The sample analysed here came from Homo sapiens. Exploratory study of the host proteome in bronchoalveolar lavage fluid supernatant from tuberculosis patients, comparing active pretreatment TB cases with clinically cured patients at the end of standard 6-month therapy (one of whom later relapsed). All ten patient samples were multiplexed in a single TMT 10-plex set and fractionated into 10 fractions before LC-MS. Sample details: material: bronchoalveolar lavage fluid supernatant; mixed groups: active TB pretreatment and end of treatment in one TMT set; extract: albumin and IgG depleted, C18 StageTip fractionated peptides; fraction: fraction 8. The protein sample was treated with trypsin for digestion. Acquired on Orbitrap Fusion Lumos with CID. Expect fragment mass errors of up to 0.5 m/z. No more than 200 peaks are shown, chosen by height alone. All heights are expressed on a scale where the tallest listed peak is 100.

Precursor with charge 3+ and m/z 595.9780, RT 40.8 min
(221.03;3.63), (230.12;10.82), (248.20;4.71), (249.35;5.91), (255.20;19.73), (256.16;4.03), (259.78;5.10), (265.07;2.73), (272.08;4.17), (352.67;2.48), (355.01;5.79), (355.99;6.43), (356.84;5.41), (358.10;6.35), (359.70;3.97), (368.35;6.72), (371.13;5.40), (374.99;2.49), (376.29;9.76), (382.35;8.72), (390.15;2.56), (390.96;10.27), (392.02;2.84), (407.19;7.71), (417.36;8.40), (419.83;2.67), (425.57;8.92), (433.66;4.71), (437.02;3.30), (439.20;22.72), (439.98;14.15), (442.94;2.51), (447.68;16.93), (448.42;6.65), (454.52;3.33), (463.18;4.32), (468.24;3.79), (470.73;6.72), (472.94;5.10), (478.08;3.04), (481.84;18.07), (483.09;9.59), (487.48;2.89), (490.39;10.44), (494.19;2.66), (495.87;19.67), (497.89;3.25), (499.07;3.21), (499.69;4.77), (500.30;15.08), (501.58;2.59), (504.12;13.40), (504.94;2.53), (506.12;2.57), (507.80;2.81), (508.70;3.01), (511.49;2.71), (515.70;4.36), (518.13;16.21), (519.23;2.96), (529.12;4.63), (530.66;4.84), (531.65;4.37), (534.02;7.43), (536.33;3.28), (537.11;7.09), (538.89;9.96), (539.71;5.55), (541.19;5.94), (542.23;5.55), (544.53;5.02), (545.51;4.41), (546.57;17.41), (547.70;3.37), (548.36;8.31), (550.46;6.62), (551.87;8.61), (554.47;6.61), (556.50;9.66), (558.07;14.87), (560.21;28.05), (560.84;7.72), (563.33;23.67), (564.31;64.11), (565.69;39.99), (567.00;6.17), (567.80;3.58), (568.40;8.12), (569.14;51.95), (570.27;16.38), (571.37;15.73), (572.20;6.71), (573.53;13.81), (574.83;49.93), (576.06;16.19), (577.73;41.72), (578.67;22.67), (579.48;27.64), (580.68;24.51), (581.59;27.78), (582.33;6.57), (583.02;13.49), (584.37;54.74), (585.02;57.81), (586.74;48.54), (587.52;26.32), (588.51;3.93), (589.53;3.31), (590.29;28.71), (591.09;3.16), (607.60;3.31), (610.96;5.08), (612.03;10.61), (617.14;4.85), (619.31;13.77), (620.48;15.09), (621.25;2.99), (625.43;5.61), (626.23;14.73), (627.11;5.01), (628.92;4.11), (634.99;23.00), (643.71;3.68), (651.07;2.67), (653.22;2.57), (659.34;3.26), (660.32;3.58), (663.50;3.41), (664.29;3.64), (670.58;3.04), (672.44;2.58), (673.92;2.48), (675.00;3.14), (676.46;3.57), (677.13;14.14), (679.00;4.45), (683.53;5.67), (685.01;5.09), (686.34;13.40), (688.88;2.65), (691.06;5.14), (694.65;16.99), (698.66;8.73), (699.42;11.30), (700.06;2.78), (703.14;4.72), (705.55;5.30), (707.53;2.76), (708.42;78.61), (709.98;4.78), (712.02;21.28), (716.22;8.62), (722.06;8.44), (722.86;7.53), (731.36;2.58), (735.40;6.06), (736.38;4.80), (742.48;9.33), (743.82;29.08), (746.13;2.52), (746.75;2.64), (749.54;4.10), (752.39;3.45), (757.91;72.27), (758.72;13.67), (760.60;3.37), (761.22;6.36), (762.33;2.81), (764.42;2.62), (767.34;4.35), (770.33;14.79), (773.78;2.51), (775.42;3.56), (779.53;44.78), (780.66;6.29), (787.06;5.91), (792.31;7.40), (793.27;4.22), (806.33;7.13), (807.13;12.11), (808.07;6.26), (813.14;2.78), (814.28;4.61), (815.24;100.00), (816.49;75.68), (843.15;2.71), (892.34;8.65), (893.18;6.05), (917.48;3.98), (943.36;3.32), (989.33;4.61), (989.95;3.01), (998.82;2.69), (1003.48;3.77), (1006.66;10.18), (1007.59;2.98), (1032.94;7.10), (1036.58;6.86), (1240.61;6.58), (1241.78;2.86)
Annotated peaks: 272.08 y2; 447.68 b5^2+; 500.30 y4-18; 504.12 y8^2+ or b6^2+; 518.13 y4 or a2; 584.37 b7^2+; 590.29 p-18^3+; 619.31 y5; 634.99 b8^2+; 708.42 b9^2+; 757.91 b10^2+; 779.53 y6; 780.66 y6 isotope; 892.34 y7; 893.18 y7 isotope; 1006.66 y8; 1240.61 y10; 1241.78 y10 isotope
Ranking:
- [TMT6plex]-C[Carbamidomethyl]RPHNIC[Carbamidomethyl]TFVPR - 0.99
Chemical formula: C74[13C]4H125N24[15N]O19S2
Monoisotopic mass: 1784.9130 Da
Intensity explained: 19%
Bond coverage: 8 of 11
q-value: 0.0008
Taxon: Homo sapiens
Residues whose order the peaks leave open: C1-R2, P3-H4, P11-R12